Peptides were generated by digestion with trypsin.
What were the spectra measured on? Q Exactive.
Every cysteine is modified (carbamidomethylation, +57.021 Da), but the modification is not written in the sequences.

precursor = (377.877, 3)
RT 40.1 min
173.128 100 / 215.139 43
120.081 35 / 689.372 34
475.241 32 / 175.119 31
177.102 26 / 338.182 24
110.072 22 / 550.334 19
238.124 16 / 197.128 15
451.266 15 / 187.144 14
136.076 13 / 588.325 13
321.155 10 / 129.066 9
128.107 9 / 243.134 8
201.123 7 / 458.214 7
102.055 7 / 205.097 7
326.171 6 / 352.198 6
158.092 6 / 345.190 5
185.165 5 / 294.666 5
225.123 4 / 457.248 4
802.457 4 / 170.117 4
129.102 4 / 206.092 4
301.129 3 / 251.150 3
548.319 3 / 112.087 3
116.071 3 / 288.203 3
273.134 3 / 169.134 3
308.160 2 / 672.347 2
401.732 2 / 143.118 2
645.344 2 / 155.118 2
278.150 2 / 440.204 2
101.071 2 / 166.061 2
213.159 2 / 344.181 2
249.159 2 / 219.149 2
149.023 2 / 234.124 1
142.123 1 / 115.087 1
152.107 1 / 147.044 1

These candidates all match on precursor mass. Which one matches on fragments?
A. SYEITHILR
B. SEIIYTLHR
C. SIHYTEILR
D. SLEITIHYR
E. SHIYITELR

SLEITIHYR, listed as D.

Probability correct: 0.99
Assignments:
102.055,E immonium
110.072,H immonium
112.087,R-NH3 immonium
136.076,Y immonium
158.092,y1-NH3+
173.128,a2+
175.119,y1+
187.144,int(IT-CO)
197.128,int(IT-H2O)
201.123,b2+
215.139,int(IT)
225.123,int(LE-H2O)
238.124,y3++
243.134,int(LE)
251.150,int(IH)
273.134,int(HY-CO)
294.666,y4++
301.129,int(HY)
321.155,y2-NH3+
326.171,int(EIT-H2O)
338.182,y2+
344.181,int(EIT)
345.190,y5++
352.198,int(TIH)
401.732,y6++
457.248,y7-H2O++
458.214,y3-NH3+
475.241,y3+
588.325,y4+
672.347,y5-NH3+
689.372,y5+
802.457,y6+